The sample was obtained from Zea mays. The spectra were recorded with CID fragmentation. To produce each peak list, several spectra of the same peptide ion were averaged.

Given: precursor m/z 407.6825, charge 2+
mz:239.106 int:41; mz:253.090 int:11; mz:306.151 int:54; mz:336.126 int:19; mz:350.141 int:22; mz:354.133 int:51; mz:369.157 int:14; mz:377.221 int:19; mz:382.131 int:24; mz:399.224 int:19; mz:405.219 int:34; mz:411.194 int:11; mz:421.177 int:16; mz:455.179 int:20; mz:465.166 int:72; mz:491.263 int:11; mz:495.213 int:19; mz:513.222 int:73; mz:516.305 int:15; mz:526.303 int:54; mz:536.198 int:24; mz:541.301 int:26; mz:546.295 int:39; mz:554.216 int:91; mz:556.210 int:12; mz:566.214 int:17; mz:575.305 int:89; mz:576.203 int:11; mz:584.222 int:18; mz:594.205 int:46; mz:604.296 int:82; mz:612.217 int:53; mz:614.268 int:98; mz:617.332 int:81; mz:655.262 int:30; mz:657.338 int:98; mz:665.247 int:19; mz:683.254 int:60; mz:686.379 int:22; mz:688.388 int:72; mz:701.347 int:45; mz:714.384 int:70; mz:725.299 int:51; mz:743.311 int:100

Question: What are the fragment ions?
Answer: y4 = 513.222, y5 = 614.268, y6 = 743.311, b5 = 554.216, b6 = 683.254, y4-H2O = 495.213, y6-H2O = 725.299, b4-H2O = 421.177, b5-H2O = 536.198, b6-H2O = 665.247, a6 = 655.262, THD-H2O internal = 336.126, THD internal = 354.133, HDE internal = 382.131

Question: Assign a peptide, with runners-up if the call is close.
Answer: AETHDEL
ID confidence: very high

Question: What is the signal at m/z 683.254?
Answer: The m/z 683.254 peak is b6, meaning the first 6 residues (AETHDE), charge 1+.

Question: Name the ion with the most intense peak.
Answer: m/z 743.311 is labelled y6, which refers to the last 6 residues (ETHDEL), charge 1+.

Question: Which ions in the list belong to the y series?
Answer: y4, y5 and y6.

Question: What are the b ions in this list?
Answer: b5 and b6.